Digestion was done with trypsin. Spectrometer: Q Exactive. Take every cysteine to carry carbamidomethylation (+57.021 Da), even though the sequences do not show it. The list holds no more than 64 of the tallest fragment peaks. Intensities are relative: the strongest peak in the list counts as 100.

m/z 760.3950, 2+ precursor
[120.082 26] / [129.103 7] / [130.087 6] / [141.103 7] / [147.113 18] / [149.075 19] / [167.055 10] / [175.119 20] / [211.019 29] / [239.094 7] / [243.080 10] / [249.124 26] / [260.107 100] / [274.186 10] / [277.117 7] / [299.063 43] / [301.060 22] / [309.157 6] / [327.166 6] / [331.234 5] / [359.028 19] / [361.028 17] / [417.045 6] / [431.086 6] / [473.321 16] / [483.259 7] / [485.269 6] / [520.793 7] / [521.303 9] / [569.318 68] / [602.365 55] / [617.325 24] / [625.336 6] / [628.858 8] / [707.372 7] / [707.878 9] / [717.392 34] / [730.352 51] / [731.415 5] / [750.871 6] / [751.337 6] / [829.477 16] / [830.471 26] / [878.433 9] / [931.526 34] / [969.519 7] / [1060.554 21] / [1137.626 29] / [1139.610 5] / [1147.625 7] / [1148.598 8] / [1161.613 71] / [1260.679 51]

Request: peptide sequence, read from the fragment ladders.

Given a precursor m/z of 760.3950 and a charge of 2+, the neutral mass equals 1518.775 Da.

y ions in order from the C-terminus, measured from water plus a proton (19.018):
y1 175.119: +156.101 = R
y? 473.321: +298.202 = residues not identified by this step
y? 602.365: +129.044 = E
y? 717.392: +115.027 = perhaps D
y? 830.471: +113.079 = L/I
y? 931.526: +101.055 = T
y? 1060.554: +129.028 = E
y? 1161.613: +101.059 = T
y? 1260.679: +99.066 = V
From the last y ion to the whole peptide (MH+): 259.10 = possibly C(+57.02) + V, or M + Q (order not shown)

Together the steps give [259.10 Da]VTETL[115.027 Da]E[298.202 Da]R, with each open stretch written as its mass. Leu and Ile weigh the same, so both are written L.

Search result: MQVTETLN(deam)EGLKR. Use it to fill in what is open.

259.10 Da is MQ, whose residues add up to 259.099.
115.027 Da is N(deam), whose residues add up to 115.027.
298.202 Da is GLK, whose residues add up to 298.200.
Its calculated mass is 1518.771 Da, and the precursor gives 1518.775.

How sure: 99%
Peaks accounted for: 175.119 -> y1+ +R, 473.321 -> y4+ +GLK, 602.365 -> y5+ +E, 717.392 -> y6+ +N(deam), 830.471 -> y7+ +L, 931.526 -> y8+ +T, 1060.554 -> y9+ +E, 1161.613 -> y10+ +T, 1260.679 -> y11+ +V, 260.107 -> b2+ +MQ, 243.080 -> b2-NH3+